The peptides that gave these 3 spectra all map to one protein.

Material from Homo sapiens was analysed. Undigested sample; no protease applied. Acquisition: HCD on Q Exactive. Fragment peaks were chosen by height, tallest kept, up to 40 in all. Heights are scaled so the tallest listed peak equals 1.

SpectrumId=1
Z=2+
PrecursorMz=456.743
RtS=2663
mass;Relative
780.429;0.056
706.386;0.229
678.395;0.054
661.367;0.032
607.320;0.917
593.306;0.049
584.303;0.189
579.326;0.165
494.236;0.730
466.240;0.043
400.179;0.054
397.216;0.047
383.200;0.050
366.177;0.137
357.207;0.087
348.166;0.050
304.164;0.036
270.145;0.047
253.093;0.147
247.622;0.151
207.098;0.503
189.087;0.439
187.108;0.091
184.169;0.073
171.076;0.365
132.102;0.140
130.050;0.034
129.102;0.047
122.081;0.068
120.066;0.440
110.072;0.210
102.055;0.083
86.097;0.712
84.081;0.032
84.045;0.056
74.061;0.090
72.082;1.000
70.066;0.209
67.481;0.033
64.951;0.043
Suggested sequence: HDIQIVST
Assignment confidence: 99%
Ion assignments:
* 72.082 = imm. V
* 74.061 = imm. T
* 84.045 = imm. Q-NH3
* 86.097 = imm. L/I
* 102.055 = y1-H2O
* 110.072 = imm. H
* 120.066 = y1
* 187.108 = internal VS
* 189.087 = y2-H2O
* 207.098 = y2
* 247.622 = b4++
* 253.093 = b2
* 304.164 = b5++
* 348.166 = b3-H2O
* 366.177 = b3
* 397.216 = b7++
* 466.240 = a4
* 494.236 = b4
* 579.326 = a5
* 607.320 = b5
* 678.395 = a6
* 706.386 = b6

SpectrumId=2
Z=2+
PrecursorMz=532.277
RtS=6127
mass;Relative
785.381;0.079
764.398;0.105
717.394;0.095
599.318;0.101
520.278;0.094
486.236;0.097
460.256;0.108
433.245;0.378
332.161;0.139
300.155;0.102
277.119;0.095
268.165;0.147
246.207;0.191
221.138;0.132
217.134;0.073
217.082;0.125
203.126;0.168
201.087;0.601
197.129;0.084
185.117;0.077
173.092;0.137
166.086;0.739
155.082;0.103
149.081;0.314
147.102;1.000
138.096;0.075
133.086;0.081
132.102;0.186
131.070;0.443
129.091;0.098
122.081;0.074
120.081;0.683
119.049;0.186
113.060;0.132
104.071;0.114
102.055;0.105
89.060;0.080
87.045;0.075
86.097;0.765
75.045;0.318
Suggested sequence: AEVPFSPGLF
Assignment confidence: 99%
Ion assignments:
* 86.097 = imm. L/I
* 102.055 = imm. E
* 120.081 = imm. F
* 155.082 = internal PG
* 166.086 = y1
* 173.092 = a2
* 197.129 = internal VP
* 201.087 = b2
* 268.165 = internal PGL
* 300.155 = b3
* 332.161 = internal PFS
* 433.245 = y4
* 486.236 = internal PFSPG
* 520.278 = y5
* 599.318 = internal PFSPGL
* 764.398 = y7
* 785.381 = b8

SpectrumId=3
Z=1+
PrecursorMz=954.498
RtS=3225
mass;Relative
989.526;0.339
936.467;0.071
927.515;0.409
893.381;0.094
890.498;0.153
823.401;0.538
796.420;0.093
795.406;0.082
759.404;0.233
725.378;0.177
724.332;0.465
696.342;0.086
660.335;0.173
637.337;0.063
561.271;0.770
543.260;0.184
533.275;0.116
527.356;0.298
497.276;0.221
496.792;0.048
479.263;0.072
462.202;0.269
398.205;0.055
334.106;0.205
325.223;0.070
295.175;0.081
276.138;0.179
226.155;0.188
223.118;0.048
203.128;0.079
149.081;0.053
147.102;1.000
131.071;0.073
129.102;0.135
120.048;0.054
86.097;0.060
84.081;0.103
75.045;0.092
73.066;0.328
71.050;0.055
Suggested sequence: GEM(ox)KVYVI
Assignment confidence: 99%
Ion assignments:
* 84.081 = imm. K-NH3
* 86.097 = imm. L/I
* 334.106 = b3
* 398.205 = b4-CH4SO
* 462.202 = b4
* 533.275 = a5
* 543.260 = b5-H2O
* 561.271 = b5
* 660.335 = b6-CH4SO
* 696.342 = a6
* 724.332 = b6
* 759.404 = b7-CH4SO
* 795.406 = a7
* 823.401 = b7
* 890.498 = prec-CH4SO

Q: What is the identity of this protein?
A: Nuclear pore membrane glycoprotein 210 (NUP210, Q8TEM1).